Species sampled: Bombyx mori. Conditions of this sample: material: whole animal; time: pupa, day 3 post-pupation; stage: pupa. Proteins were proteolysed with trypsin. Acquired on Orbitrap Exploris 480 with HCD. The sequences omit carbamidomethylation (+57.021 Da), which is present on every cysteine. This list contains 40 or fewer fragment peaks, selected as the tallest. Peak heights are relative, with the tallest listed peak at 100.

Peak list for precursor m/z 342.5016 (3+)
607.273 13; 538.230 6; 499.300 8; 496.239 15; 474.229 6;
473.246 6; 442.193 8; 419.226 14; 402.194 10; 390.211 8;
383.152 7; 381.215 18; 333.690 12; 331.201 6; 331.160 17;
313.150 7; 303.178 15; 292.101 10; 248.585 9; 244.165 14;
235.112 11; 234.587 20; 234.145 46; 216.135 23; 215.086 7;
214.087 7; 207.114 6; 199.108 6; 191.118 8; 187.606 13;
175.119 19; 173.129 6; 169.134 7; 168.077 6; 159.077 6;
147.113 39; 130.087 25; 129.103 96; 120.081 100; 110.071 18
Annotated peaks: 120.081 (imm. F); 129.103 (y1-H2O); 130.087 (y1-NH3); 147.113 (y1); 199.108 (b2-NH3); 216.135 (b2); 234.145 (y2); 313.150 (b3-H2O); 331.160 (b3); 381.215 (y3); 402.194 (b4); 496.239 (y4); 607.273 (y5-NH3)
Top hit: SKDAQDFSK
Confidence: 0.99
Molecular formula: C43H68N12O17
Theoretical neutral mass: 1024.4825 Da
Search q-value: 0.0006
Precursor neutral mass: 1024.483 Da